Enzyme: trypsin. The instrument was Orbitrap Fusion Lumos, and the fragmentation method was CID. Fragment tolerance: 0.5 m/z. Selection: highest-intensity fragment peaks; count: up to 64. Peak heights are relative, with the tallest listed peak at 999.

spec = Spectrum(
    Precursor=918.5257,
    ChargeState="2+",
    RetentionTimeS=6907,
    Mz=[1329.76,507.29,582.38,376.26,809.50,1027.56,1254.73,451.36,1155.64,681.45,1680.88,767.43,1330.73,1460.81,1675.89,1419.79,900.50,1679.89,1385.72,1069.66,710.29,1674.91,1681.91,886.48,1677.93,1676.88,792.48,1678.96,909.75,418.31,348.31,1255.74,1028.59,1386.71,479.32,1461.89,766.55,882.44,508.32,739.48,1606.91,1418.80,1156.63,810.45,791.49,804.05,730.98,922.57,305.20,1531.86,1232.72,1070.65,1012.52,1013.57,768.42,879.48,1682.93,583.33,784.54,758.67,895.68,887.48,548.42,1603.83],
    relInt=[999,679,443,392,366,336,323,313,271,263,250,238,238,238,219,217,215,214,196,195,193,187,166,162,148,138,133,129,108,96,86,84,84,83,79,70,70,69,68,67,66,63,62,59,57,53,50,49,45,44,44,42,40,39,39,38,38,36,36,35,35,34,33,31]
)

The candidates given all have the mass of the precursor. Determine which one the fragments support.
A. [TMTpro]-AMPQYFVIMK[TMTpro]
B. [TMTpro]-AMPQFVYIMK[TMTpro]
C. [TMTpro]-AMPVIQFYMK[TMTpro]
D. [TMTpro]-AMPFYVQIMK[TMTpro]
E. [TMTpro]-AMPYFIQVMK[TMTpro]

E, peptide [TMTpro]-AMPYFIQVMK[TMTpro]. How many b and y ions does each candidate match? 11 for A, 12 for B, 10 for C, 12 for D and 17 for E.

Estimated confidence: secure
Ions assigned: 451.36 -> y1 | 582.38 -> y2 | 681.45 -> y3 | 809.50 -> y4 | 922.57 -> y5 | 1069.66 -> y6 | 1232.72 -> y7 | 1329.76 -> y8 | 1460.81 -> y9 | 730.98 -> y9++ | 376.26 -> b1 | 507.29 -> b2 | 767.43 -> b4 | 1027.56 -> b6 | 1155.64 -> b7 | 1254.73 -> b8 | 1385.72 -> b9 | 791.49 -> y4-H2O | 792.48 -> y4-NH3 | 348.31 -> a1 | 479.32 -> a2 | 739.48 -> a4 | 886.48 -> a5 | 909.75 -> precursor-H2O++ | 508.32 -> b2 isotope | 583.33 -> y2 isotope | 768.42 -> b4 isotope | 810.45 -> y4 isotope | 1028.59 -> b6 isotope | 1070.65 -> y6 isotope | 1156.63 -> b7 isotope | 1255.74 -> b8 isotope | 1330.73 -> y8 isotope | 1386.71 -> b9 isotope | 1461.89 -> y9 isotope